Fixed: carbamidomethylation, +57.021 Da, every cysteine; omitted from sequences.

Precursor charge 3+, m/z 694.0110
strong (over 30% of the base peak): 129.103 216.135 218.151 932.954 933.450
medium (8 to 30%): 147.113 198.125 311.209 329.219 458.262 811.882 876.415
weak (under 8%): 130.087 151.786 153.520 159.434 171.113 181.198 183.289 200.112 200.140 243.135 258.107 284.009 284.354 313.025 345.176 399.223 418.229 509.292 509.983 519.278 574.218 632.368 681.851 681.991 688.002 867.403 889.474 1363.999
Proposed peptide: SKIEMEETDKEQLTAEAK - high
Calculated mass: 2079.0042 Da; Precursor mass error: +3.4 ppm; Matched intensity: 92%; Bond coverage: 12 of 17; Protein match: TNFAIP3-interacting protein 1 (TNIP1, Q15025); Position in protein: 372-389; Species: Homo sapiens; Precursor neutral mass: 2079.011 Da; Residues the ladder does not order: S1-K2, M5-E6, E7-D9, E11-Q12
Peak annotations:
- y1-H2O, 129.10
- b2, 216.14
- y2, 218.15
- y16²⁺+i, 933.45
- y16²⁺, 932.95
- b3, 329.22
- y15²⁺, 876.42
- b2-H2O, 198.13
- b3-H2O, 311.21
- y1, 147.11
- b4, 458.26
- y14²⁺, 811.88
- precursor-H2O³⁺, 688.00
- y6, 632.37
- y8, 889.47
- int(IE), 243.14
- y1-NH3, 130.09
- y4, 418.23
- y5, 519.28
- b15²⁺, 867.40
- y9²⁺, 509.29
- y12²⁺, 681.85
- int(TDK), 345.18
- int(EQ), 258.11
- y2-H2O, 200.14

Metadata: The analysed material came from Homo sapiens. Digestion of the proteins employed trypsin. Acquired with HCD fragmentation.